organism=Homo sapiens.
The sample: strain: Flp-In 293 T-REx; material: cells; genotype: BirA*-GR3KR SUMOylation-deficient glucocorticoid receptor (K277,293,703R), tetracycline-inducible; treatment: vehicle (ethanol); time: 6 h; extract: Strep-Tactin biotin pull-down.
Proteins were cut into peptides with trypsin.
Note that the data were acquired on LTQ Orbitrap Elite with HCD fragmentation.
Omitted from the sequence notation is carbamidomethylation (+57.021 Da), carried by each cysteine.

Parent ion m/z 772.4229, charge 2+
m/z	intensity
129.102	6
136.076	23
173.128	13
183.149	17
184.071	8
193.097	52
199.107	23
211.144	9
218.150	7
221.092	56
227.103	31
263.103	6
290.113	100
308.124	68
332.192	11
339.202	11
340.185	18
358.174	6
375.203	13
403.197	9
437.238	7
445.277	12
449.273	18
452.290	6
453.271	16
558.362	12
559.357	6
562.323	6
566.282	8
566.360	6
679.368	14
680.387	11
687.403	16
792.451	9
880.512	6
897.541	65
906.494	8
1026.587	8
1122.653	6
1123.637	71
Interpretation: GYSLPEPIQ(+0.98)LLNAK, probability 0.99
Modifications: deamidation on Q9 | Intensity explained: 86% | Bond coverage: 10 of 13 | From protein: Bifunctional ligase/repressor BirA (birA, P06709) | Protein positions: 57-70 | Organism: Escherichia coli | Neutral mass: 1542.831 Da
Matched peaks:
129.102	6	y1-H2O
136.076	23	imm Y
173.128	13	?
183.149	17	internal LP-CO
184.071	8	?
193.097	52	a2
199.107	23	internal PE-CO
211.144	9	internal LP
218.150	7	y2
221.092	56	b2
227.103	31	internal PE
263.103	6	?
290.113	100	b3-H2O
308.124	68	b3
332.192	11	y3
339.202	11	?
340.185	18	internal LPE
358.174	6	?
375.203	13	?
403.197	9	b4-H2O
437.238	7	internal LPEP
445.277	12	y4
449.273	18	y8++
452.290	6	?
453.271	16	internal PIQ(+0.98)L
558.362	12	y5
559.357	6	?
562.323	6	y10++
566.282	8	internal PEPIQ(+0.98)
566.360	6	?
679.368	14	internal PEPIQ(+0.98)L
680.387	11	?
687.403	16	y6
792.451	9	?
880.512	6	y8-NH3
897.541	65	y8
906.494	8	?
1026.587	8	y9
1122.653	6	?
1123.637	71	y10